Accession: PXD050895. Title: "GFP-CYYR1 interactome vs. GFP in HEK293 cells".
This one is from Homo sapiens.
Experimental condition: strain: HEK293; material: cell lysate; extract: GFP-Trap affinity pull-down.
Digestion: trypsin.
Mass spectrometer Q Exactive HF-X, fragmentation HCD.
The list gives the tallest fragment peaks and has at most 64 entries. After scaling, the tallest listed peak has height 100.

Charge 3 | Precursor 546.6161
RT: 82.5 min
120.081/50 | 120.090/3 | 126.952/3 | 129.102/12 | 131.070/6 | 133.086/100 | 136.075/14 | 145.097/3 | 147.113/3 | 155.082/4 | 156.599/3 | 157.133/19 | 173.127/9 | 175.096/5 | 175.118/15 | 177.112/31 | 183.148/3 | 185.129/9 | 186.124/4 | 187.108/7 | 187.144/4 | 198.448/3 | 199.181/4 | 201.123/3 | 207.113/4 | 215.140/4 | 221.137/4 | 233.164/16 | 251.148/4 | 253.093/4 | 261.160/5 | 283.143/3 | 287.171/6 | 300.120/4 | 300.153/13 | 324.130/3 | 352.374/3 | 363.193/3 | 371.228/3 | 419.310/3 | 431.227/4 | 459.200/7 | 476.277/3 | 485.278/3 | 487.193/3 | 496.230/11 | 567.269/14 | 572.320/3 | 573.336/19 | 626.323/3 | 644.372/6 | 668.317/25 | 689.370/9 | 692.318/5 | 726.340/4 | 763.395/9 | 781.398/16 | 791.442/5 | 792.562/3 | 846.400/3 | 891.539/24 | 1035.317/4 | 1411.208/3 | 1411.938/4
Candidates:
#1 ALDVGSGSGILTACFAR: 90%
Elemental formula: C70H116N20O23S
Theoretical neutral mass: 1636.8243 Da
Error: +1.3 ppm
Cleavages seen: 7 of 16
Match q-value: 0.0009
Source protein: Protein-L-isoaspartate(D-aspartate) O-methyltransferase (PCMT1, P22061)
What each peak is:
120.081 imm F
157.133 a2
175.118 y1
185.129 b2
300.153 b3
371.228 internal SGIL
496.230 y4
567.269 y5
668.317 y6
726.340 b9-H2O
763.395 y7-H2O
781.398 y7